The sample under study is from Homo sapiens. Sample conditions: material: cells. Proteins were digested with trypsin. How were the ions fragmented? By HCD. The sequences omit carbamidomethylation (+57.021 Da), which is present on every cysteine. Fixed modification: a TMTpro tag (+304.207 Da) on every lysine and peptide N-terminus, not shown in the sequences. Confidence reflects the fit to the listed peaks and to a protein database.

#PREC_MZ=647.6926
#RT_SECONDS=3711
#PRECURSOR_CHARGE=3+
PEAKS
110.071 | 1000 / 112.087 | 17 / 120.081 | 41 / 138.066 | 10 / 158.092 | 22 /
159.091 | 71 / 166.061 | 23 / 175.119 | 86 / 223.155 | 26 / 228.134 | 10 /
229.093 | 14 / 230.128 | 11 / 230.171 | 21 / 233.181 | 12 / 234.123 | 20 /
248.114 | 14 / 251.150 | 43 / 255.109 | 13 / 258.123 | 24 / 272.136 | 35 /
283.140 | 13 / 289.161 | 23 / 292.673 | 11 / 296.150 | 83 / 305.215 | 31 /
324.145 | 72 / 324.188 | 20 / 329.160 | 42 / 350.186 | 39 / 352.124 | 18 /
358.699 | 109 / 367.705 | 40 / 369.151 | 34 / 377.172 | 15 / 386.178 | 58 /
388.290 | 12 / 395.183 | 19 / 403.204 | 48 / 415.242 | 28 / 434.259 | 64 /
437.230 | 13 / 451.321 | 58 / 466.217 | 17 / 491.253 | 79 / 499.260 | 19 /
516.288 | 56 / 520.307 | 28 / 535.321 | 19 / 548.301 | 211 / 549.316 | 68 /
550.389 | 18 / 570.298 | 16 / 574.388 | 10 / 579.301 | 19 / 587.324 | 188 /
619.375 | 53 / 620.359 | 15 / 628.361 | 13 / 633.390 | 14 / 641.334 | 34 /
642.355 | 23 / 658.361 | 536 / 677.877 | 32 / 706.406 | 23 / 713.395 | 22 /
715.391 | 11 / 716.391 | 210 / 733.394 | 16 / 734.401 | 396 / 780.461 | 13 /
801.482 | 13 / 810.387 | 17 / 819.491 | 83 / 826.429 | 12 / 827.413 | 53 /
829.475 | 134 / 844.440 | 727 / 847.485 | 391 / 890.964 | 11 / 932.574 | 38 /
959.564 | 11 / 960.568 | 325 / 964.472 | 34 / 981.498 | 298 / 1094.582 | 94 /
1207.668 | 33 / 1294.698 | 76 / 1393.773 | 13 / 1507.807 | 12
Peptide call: ENVSLLHWAAINNR - almost certain
Modified residues: only the fixed ones | Bond coverage: 13 of 13 | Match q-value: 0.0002
Ion assignments:
immonium H: 110.071
immonium R-NH3: 112.087
y1-NH3: 158.092
immonium W: 159.091
y1: 175.119
internal LH-CO: 223.155
internal IN: 228.134
internal NN: 229.093
internal WA-CO: 230.128
internal LH: 251.150
internal WA: 258.123
y2-NH3: 272.136
y2: 289.161
internal HW-CO: 296.150
cleaved tag: 305.215
internal HW: 324.145
internal WAA: 329.160
y3-NH3: 386.178
internal HWA: 395.183
y3: 403.204
b1: 434.259
internal LHW: 437.230
internal HWAA: 466.217
y8++: 491.253
y4-NH3: 499.260
y4: 516.288
a2: 520.307
b2: 548.301
b7++: 549.316
y5-NH3: 570.298
y5: 587.324
a3: 619.375
y6-NH3: 641.334
b8++: 642.355
y6: 658.361
b9++: 677.877
a4: 706.406
b10++: 713.395
b4-H2O: 716.391
b4: 734.401
a5: 819.491
y7-NH3: 827.413
b5-H2O: 829.475
y7: 844.440
b5: 847.485
a6: 932.574
b6: 960.568
y8-NH3: 964.472
y8: 981.498
y9: 1094.582
y10: 1207.668
y11: 1294.698
y12: 1393.773
y13: 1507.807